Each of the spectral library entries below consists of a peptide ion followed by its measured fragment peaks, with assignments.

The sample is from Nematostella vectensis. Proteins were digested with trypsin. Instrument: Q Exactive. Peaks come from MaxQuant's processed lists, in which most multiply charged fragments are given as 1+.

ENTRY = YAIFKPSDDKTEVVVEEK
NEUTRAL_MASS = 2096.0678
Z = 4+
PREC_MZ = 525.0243
mass=1474.725, height=100 <y13>
mass=836.534, height=47
mass=207.113, height=45 <a2>
mass=187.144, height=39
mass=723.451, height=30
mass=215.139, height=29
mass=1602.823, height=24 <y14>
mass=887.468, height=23
mass=943.573, height=20
mass=258.145, height=20 <y2-18>
mass=764.428, height=19
mass=235.107, height=19 <b2>
mass=1934.014, height=19 <y17>
mass=823.393, height=19
mass=504.267, height=18 <y4>
mass=887.476, height=18
mass=603.334, height=17 <y5>
mass=932.493, height=17 <y8>
mass=1862.982, height=16 <y16>
mass=610.369, height=16
mass=147.113, height=15 <y1>
mass=543.241, height=15 <int. PSDDK>
mass=702.402, height=15 <y6>
mass=276.171, height=14 <int. FK>
mass=1050.526, height=14
mass=831.444, height=13 <y7>
mass=1749.880, height=12 <y15>
mass=157.134, height=12 <int. AI-28>
mass=1456.710, height=12 <y13-18>
mass=233.165, height=10
mass=1050.667, height=10
mass=647.349, height=10
mass=760.431, height=10
mass=276.154, height=8 <y2>
mass=790.418, height=8 <b7-17>
mass=405.198, height=8 <y3>
mass=1175.614, height=8 <y10>
mass=689.347, height=8 <y12^2>
mass=387.188, height=8 <y3-18>
mass=971.469, height=7
mass=201.123, height=7 <int. EV-28>
mass=249.123, height=7
mass=223.108, height=7
mass=185.129, height=7 <int. AI>
mass=497.281, height=7
mass=277.118, height=7
mass=147.044, height=6
mass=328.223, height=6
mass=665.356, height=6
mass=762.385, height=6
mass=538.259, height=6
mass=771.396, height=6
mass=191.082, height=6
mass=284.172, height=6
mass=872.398, height=6
mass=229.118, height=6 <int. EV>
mass=675.408, height=6
mass=415.146, height=5 <int. PSDD>
mass=555.289, height=5
mass=704.907, height=5
mass=671.336, height=5
mass=268.165, height=5
mass=228.134, height=5
mass=1916.005, height=5 <y17-18>
Assignment confidence: secure, 99%

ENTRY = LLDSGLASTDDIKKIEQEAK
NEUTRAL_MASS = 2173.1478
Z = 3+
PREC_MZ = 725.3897
mass=1947.983, height=100 <y18>
mass=873.453, height=55
mass=199.180, height=55 <a2>
mass=1575.820, height=42 <y14>
mass=1072.496, height=41
mass=1832.958, height=41 <y17>
mass=989.579, height=33
mass=227.175, height=25 <b2>
mass=1504.783, height=24 <y13>
mass=215.139, height=23
mass=1450.756, height=20
mass=1929.977, height=18 <y18-18>
mass=858.360, height=16
mass=1102.664, height=16
mass=2061.072, height=13 <y19>
mass=1222.572, height=12
mass=1093.534, height=11
mass=845.466, height=10 <y7>
mass=1658.883, height=9
mass=748.402, height=8
mass=844.956, height=8 <y15^2>
mass=873.973, height=8
mass=643.234, height=8
mass=1096.531, height=7
mass=861.484, height=7
mass=1768.919, height=7
mass=342.130, height=7
mass=1078.632, height=6
mass=258.144, height=6 <int. SGL>
mass=873.447, height=6
mass=1432.743, height=6
mass=201.124, height=6 <y2-17>
mass=342.201, height=5 <b3>
mass=548.310, height=5
mass=227.102, height=5
mass=1417.753, height=5 <y12>
mass=331.161, height=5
mass=910.427, height=5
mass=218.150, height=5 <y2>
mass=604.295, height=5 <y5>
mass=1557.807, height=4 <y14-18>
mass=1122.556, height=4
mass=373.171, height=4 <int. LDSG>
mass=707.328, height=4
mass=614.261, height=4
mass=229.118, height=4 <int. LD>
mass=242.150, height=4 <int. GLA>
mass=350.135, height=4
mass=773.423, height=4
mass=235.122, height=4
mass=463.218, height=4
mass=173.129, height=4
mass=242.185, height=4 <int. IK>
mass=973.576, height=4
mass=757.400, height=3
mass=171.113, height=3 <int. GL>
mass=1900.020, height=3
mass=435.225, height=3
mass=444.207, height=3
mass=242.077, height=3
mass=1786.939, height=3
mass=501.340, height=3
mass=285.135, height=3
mass=727.346, height=3
Assignment confidence: secure, 99%

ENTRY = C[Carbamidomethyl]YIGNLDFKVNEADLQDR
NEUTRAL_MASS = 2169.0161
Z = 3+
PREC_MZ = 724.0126
mass=296.106, height=100 <a2>
mass=1190.609, height=97
mass=1733.842, height=64 <y15>
mass=1846.924, height=55 <y16>
mass=1059.505, height=43 <y9>
mass=324.101, height=41 <b2>
mass=301.151, height=38
mass=927.440, height=37
mass=960.419, height=32
mass=1187.600, height=25 <y10>
mass=962.516, height=25
mass=717.349, height=22 <y6>
mass=531.290, height=22 <y4>
mass=1449.707, height=21 <y12>
mass=1334.667, height=21 <y11>
mass=903.452, height=20
mass=1043.577, height=20
mass=1142.650, height=20
mass=849.428, height=18
mass=212.103, height=16
mass=1026.511, height=16
mass=1154.538, height=15
mass=961.437, height=15
mass=840.409, height=15
mass=1909.881, height=14
mass=646.320, height=14 <y5>
mass=753.377, height=14
mass=509.309, height=14
mass=175.120, height=14 <y1>
mass=1267.622, height=13
mass=480.694, height=12
mass=341.184, height=12
mass=470.298, height=12
mass=158.092, height=12 <y1-17>
mass=219.150, height=12
mass=201.123, height=12
mass=437.185, height=12 <b3>
mass=666.340, height=12
mass=284.124, height=11
mass=1644.800, height=11
mass=186.088, height=11
mass=310.175, height=11
mass=1521.740, height=10
mass=846.396, height=10 <y7>
mass=233.165, height=10
mass=1993.900, height=10
mass=802.391, height=10
mass=229.099, height=10
mass=460.238, height=10
mass=410.242, height=9
mass=510.255, height=9
mass=258.144, height=9
mass=213.087, height=9
mass=233.092, height=9
mass=366.177, height=8
mass=279.080, height=8
mass=247.145, height=8
mass=553.335, height=8
mass=205.098, height=8
mass=201.105, height=8
mass=1480.743, height=8
mass=244.129, height=7
mass=661.256, height=7
mass=689.359, height=7
Assignment confidence: secure, 99%

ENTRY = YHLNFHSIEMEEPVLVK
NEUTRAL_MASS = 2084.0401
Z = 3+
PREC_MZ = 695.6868
mass=1391.728, height=100
mass=301.129, height=90 <b2>
mass=1530.666, height=60 <b12>
mass=899.416, height=47 <b7>
mass=1141.544, height=45 <b9>
mass=1784.924, height=45 <y15>
mass=1073.552, height=44 <y9>
mass=555.387, height=38 <y5>
mass=881.405, height=38 <b7-18>
mass=812.382, height=37 <b6>
mass=284.103, height=29
mass=147.113, height=27 <y1>
mass=1273.676, height=26 <y11>
mass=944.515, height=26 <y8>
mass=1921.992, height=25 <y16>
mass=784.389, height=24 <a6>
mass=814.355, height=23 <b13^2>
mass=1033.497, height=23
mass=789.378, height=22
mass=1401.630, height=21 <b11>
mass=920.409, height=19
mass=273.135, height=18 <a2>
mass=246.181, height=18 <y2>
mass=201.123, height=17 <int. SI>
mass=187.108, height=17
mass=414.213, height=16 <b3>
mass=675.325, height=16 <b5>
mass=357.177, height=15
mass=1186.644, height=14 <y10>
mass=2067.029, height=14
mass=589.329, height=14
mass=166.061, height=13
mass=359.266, height=13 <y3>
mass=1727.784, height=13
mass=169.134, height=12 <int. PV-28>
mass=599.292, height=12
mass=814.869, height=11
mass=197.129, height=11 <int. PV>
mass=984.501, height=11
mass=813.490, height=11
mass=330.130, height=11
mass=1177.637, height=10
mass=883.957, height=10 <y15-18^2>
mass=310.212, height=10 <int. PVL>
mass=690.296, height=10
mass=229.118, height=10
mass=736.352, height=10
mass=786.504, height=10
mass=915.554, height=9
mass=1272.584, height=9 <b10>
mass=173.129, height=9 <int. SI-28>
mass=1410.730, height=9 <y12>
mass=228.113, height=9
mass=531.816, height=8
mass=267.116, height=8
mass=994.490, height=8 <b8-18>
mass=1903.979, height=8 <y16-18>
mass=512.262, height=8 <int. HLNF>
mass=1097.594, height=8
mass=841.413, height=7
mass=1230.543, height=7
mass=921.423, height=7
mass=1512.658, height=7 <b12-18>
mass=684.427, height=7 <y6>
Assignment confidence: secure, 99%